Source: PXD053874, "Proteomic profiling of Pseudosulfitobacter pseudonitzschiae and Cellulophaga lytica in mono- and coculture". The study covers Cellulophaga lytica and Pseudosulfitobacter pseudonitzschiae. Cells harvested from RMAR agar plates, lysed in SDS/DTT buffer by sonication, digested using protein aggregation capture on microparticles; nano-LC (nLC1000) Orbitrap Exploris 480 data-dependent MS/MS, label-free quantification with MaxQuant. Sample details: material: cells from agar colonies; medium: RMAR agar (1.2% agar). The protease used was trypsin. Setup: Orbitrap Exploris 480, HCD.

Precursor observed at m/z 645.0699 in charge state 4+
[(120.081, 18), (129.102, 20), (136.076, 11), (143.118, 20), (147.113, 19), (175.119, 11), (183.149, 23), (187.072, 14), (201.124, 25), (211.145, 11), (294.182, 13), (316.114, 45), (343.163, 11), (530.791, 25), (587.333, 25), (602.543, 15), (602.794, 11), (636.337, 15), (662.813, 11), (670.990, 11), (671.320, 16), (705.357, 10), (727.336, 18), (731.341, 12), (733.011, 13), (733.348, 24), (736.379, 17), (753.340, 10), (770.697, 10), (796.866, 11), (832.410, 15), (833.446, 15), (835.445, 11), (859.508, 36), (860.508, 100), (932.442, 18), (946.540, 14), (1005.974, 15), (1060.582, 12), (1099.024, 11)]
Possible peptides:
1. GLPLWFSLAMHGTDRYEEAVER: fairly high, 90%
Modifications: none
Elemental formula: C116H173N31O34S
Precursor error: +0.9 ppm
Cleavages seen: 9 of 21
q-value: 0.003
Protein match: Diaminobutyrate decarboxylase (Celly_0226, F0RH23)
Residues: 342-363
Measured neutral mass: 2576.250 Da
Annotation:
mz,ion
120.081,Imm-F
136.076,Imm-Y
143.118,a(2)
175.119,y(1)
602.543,y(20)(4+)
602.794,y(20)(4+) isotope
662.813,y(11)(2+)
670.990,y(17)(3+)
671.320,y(17)(3+) isotope
731.341,y(12)(2+)
733.011,y(18)(3+)
733.348,y(18)(3+) isotope
770.697,y(19)(3+)
796.866,y(13)(2+)
932.442,y(16)(2+)
1005.974,y(17)(2+)
1099.024,y(18)(2+)